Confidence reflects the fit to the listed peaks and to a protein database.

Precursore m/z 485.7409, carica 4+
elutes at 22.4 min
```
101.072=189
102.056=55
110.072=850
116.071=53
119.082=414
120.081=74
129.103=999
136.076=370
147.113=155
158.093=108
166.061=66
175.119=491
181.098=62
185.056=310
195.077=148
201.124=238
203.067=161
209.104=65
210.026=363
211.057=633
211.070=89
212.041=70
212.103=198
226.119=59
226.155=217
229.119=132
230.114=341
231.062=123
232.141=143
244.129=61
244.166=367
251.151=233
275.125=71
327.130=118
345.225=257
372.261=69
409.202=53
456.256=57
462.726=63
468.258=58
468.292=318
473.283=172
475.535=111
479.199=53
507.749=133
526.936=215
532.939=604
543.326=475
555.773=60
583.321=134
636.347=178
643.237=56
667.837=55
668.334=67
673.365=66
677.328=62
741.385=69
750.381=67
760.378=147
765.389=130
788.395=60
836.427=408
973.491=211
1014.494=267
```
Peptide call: IDDPNDKKPEDWDKPK
Certainty: very strong
Modifications: none | Molecular formula: C85H130N22O30 | Precursor error: +1.1 ppm | Explained intensity: 27% | Bond coverage: 9 of 15 | Order taken from the database: I1-D2, N5-K8, P9-E10, W12-D13
Assignments: 147.113 [y1]; 244.166 [y2]; 372.261 [y3]; 673.365 [y5]; 788.395 [y6]; 1014.494 [y8]; 507.749 [y8^2]; 750.381 [y12^2]; 532.939 [y13^3]; 229.119 [b2]; 129.103 [y1-H2O]; 226.155 [y2-H2O]; 201.124 [a2]; 102.056 [immonium E]

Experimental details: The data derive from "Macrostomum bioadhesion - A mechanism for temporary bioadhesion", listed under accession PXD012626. Organism of origin: Macrostomum lignano. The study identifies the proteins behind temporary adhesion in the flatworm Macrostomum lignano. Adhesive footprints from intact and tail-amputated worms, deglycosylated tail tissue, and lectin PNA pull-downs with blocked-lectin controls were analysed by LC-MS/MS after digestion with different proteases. The sample: strain: DV1; material: tail tissue; extract: deglycosylated. The protease used was trypsin. Acquisition details: instrument Q Exactive, fragmentation HCD.